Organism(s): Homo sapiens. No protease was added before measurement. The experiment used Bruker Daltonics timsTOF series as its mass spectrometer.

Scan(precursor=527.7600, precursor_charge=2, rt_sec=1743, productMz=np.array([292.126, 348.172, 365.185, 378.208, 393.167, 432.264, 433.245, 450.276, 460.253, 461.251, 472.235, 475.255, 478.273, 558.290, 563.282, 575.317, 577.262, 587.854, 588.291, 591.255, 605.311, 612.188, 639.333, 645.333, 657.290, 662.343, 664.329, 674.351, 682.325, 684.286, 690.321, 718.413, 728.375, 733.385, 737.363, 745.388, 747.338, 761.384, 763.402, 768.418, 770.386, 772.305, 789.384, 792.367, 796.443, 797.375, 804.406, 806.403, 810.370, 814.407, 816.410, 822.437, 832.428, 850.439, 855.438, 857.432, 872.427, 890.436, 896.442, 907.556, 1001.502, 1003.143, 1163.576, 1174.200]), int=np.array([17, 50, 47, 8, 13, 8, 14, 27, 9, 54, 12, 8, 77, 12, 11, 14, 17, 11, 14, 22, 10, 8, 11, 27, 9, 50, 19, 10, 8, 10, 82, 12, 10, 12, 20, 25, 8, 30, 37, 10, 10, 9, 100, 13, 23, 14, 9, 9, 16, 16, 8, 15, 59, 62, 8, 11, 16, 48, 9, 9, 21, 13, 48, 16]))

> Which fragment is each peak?
y2 292.126, y3 393.167, y5 577.262, y6 690.321, b3 365.185, b4 478.273, b5 575.317, b6 662.343, b7 763.402, b8 850.439, b3-NH3 348.172, b4-H2O 460.253, b4-NH3 461.251, b5-NH3 558.290, b6-NH3 645.333, b7-H2O 745.388, b8-H2O 832.428, a4 450.276, a8 822.437

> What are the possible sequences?
QVHLPSTSW [90%]

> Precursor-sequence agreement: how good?
With a calculated m/z of 527.7694, the error comes to -17.9 ppm.

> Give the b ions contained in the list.
b3, b4, b5, b6, b7 and b8.

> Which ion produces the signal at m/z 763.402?
Identity of m/z 763.402: b7 - the first 7 residues (QVHLPST), charge 1+.

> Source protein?
Ras association domain-containing protein 4 (RASSF4, Q9H2L5), residues 77 to 85.